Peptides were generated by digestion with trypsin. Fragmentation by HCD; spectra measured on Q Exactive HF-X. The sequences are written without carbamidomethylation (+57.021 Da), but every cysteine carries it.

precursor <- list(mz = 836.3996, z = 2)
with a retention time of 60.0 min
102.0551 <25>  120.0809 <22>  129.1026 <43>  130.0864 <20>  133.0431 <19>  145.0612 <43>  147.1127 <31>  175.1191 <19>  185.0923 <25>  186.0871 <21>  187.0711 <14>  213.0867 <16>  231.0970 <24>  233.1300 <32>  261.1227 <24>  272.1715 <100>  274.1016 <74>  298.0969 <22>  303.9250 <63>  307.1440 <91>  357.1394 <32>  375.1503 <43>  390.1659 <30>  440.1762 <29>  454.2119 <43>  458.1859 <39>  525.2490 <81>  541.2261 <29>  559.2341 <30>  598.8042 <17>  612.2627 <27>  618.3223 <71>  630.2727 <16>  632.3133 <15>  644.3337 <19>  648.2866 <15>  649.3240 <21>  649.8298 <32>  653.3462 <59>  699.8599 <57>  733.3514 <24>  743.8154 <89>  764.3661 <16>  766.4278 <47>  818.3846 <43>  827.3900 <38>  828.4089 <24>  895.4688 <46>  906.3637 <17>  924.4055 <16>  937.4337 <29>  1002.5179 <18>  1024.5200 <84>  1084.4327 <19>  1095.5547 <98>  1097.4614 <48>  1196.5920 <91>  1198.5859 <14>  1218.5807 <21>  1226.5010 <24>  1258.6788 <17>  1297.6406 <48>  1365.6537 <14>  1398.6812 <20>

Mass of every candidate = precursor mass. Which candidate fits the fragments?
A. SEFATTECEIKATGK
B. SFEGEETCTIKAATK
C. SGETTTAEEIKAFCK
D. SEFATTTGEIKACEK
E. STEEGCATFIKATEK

Option: C; peptide: SGETTTAEEIKAFCK.

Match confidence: confident
Explained peaks:
147.1127	y1+
307.1440	y2+
454.2119	y3+
525.2490	y4+
653.3462	y5+
766.4278	y6+
895.4688	y7+
1024.5200	y8+
1095.5547	y9+
1196.5920	y10+
598.8042	y10++
1297.6406	y11+
649.3240	y11++
1398.6812	y12+
699.8599	y12++
764.3661	y13++
145.0612	b2+
274.1016	b3+
375.1503	b4+
648.2866	b7+
906.3637	b9+
1218.5807	b12+
1365.6537	b13+
129.1026	y1-H2O+
130.0864	y1-NH3+
357.1394	b4-H2O+
458.1859	b5-H2O+
559.2341	b6-H2O+
630.2727	b7-H2O+
827.3900	precursor-H2O++
187.0711	int(GE)
213.0867	int(ET-H2O)
231.0970	int(ET)
102.0551	imm. E
120.0809	imm. F
133.0431	imm. C(cam)
649.8298	y11++ 13C